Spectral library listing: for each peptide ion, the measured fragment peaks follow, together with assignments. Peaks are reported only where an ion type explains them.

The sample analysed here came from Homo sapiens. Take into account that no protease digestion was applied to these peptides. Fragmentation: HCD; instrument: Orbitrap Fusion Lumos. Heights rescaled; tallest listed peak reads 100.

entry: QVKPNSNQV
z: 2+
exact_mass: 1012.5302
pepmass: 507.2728
mz: [118.086,200.139,202.083,210.124,211.108,212.103,228.134,229.118,243.109,246.144,338.220,339.203,375.698,376.190,384.707,413.177,439.728,440.221,448.733,449.233,498.266,541.236,549.314,550.299,636.346,637.333,641.289,654.356,658.318,750.390,751.374,768.400,769.387,786.411,879.437,896.457]
intensity: [26,90,17,36,27,18,100,66,12,37,20,16,41,61,48,18,98,71,26,26,94,14,12,48,20,27,19,19,32,50,84,87,61,88,30,18]
annotation: ["y1","a2","int(NS)","b2-H2O","b2-NH3","int(PN)","b2","y2-NH3","int(NQ)","y2","b3-H2O","b3-NH3","b7-H2O(2+)","b7-NH3(2+)","b7(2+)","int(PNSN)","b8-H2O(2+)","b8-NH3(2+)","b8(2+)","b8(2+) isotope","parent-H2O(2+)","int(PNSNQ)","b5-H2O","b5-NH3","b6-H2O","b6-NH3","y6-NH3","b6","y6","b7-H2O","b7-NH3","b7","y7-NH3","y7","b8-NH3","b8"]
Confidence in the match: near certain

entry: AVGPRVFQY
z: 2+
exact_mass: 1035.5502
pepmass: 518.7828
mz: [120.081,136.076,143.118,171.113,182.081,228.134,276.134,292.129,293.114,310.139,311.183,396.705,410.251,419.240,425.217,440.182,474.752,481.288,552.362,580.357,628.357,699.431,727.426,792.404,809.431,827.490,849.426,855.484,866.453,948.488,965.521]
intensity: [8,15,68,24,29,5,4,11,10,3,2,2,2,1,5,1,1,4,5,7,4,11,33,5,10,14,42,44,100,1,3]
annotation: ["immonium F","immonium Y","a2","b2","y1","b3","int(FQ)","y2-H2O","y2-NH3","y2","int(GPR)","y6-NH3(2+)","int(VGPR)","b8-H2O(2+)","y7-NH3(2+)","y3-NH3","y8-NH3(2+)","b5","a6","b6","int(PRVFQ)","a7","b7","y6-NH3","y6","a8","y7-NH3","b8","y7","y8-NH3","y8"]
Confidence in the match: near certain

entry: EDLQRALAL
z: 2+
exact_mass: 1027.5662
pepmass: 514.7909
mz: [132.102,185.129,201.123,203.139,217.082,227.066,229.118,242.149,245.077,312.658,330.165,340.150,348.177,357.182,469.288,543.362,624.310,642.321,671.419,685.362,695.347,713.356,784.503,798.449,808.431,826.443,869.481,879.467,897.478,899.533]
intensity: [100,15,16,76,22,11,7,9,23,56,8,9,12,16,10,34,50,11,45,9,82,53,47,34,91,74,17,59,74,18]
annotation: ["y1","y2-H2O","int(DL-CO)","y2","a2","b2-H2O","int(DL)","int(LQ)","b2","b5-H2O(2+)","a3","b3-H2O","b6-H2O(2+)","b6(2+)","int(LQRA)","y5","b5-H2O","b5","y6","a6","b6-H2O","b6","y7","a7","b7-H2O","b7","a8","b8-H2O","b8","y8"]
Confidence in the match: near certain